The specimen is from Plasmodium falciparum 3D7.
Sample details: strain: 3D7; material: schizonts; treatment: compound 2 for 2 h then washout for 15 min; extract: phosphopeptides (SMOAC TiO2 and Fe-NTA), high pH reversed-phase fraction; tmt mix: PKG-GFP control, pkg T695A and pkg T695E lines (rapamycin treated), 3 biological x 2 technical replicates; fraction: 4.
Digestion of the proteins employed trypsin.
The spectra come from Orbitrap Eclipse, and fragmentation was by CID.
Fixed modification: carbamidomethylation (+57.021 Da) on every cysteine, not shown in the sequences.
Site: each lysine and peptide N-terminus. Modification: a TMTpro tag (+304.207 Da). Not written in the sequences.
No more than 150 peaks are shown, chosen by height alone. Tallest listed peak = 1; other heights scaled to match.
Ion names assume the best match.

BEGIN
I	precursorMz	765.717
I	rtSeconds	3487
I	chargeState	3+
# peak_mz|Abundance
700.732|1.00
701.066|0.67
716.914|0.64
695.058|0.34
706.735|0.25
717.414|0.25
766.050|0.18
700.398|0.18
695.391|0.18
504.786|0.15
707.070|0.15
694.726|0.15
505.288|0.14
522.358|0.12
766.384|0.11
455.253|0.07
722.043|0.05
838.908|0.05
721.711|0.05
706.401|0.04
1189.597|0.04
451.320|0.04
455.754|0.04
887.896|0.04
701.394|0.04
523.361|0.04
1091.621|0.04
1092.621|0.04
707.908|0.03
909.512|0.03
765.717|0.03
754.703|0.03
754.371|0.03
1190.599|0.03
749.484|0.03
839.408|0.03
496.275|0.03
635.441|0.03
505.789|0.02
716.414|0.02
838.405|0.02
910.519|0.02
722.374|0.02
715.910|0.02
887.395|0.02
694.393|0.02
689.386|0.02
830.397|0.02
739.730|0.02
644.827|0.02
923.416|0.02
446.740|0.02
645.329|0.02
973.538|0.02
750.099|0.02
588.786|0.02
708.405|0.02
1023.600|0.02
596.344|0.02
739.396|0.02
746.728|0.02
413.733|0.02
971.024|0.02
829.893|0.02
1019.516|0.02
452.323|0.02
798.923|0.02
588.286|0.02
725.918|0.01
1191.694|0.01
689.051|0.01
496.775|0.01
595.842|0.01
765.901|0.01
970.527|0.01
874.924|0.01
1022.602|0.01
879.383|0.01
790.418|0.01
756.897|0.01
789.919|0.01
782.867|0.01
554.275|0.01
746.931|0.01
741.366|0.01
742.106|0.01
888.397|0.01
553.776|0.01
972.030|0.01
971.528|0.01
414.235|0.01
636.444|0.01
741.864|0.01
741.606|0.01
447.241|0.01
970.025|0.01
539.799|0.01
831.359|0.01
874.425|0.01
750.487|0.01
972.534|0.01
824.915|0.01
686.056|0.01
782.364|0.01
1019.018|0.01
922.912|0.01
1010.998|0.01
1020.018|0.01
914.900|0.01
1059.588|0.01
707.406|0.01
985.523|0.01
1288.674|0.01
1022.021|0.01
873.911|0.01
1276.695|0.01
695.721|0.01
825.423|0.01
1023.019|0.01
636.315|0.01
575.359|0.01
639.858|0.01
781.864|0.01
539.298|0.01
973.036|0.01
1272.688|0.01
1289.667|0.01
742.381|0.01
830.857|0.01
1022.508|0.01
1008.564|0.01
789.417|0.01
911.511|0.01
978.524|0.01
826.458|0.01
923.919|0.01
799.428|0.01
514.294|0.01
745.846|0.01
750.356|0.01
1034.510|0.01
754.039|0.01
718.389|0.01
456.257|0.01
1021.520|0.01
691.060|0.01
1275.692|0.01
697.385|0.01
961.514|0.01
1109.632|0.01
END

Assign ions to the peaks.
451.32 → y1 +K
522.36 → y2 +A
635.44 → y3 +I
749.48 → y4 +N
909.51 → y5 +C
1022.60 → y6 +L
1189.60 → y7 +S(ph)
1288.67 → y8 +V
575.36 → b2 +NR
826.46 → b4 +NH
413.73 → b4^2
553.78 → b6^2 +T(ph)V
830.86 → b10^2
887.40 → b11^2 +I
922.91 → b12^2 +A
1091.62 → y7-H3PO4
595.84 → y8-H3PO4^2
1008.56 → b6-H3PO4
504.79 → b6-H3PO4^2
588.29 → b7-H3PO4^2
781.86 → b10-H3PO4^2
838.41 → b11-H3PO4^2
765.72 → precursor^3
414.24 → b4^2+i
452.32 → y1+i
505.29 → b6-H3PO4^2+i
505.79 → b6-H3PO4^2+2i
523.36 → y2+i
554.28 → b6^2+i
588.79 → b7-H3PO4^2+i
596.34 → y8-H3PO4^2+i
636.44 → y3+i
750.49 → y4+i
782.36 → b10-H3PO4^2+i
782.87 → b10-H3PO4^2+2i
831.36 → b10^2+i
887.90 → b11^2+i
888.40 → b11^2+2i
910.52 → y5+i
923.42 → b12^2+i
923.92 → b12^2+2i
1092.62 → y7-H3PO4+i
1190.60 → y7+i
1289.67 → y8+i

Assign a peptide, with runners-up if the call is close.
NRNHT(ph)VS(ph)LCNIAK
ID confidence: very strong, 99%

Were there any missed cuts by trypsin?
Number missed: 1, directly after R2.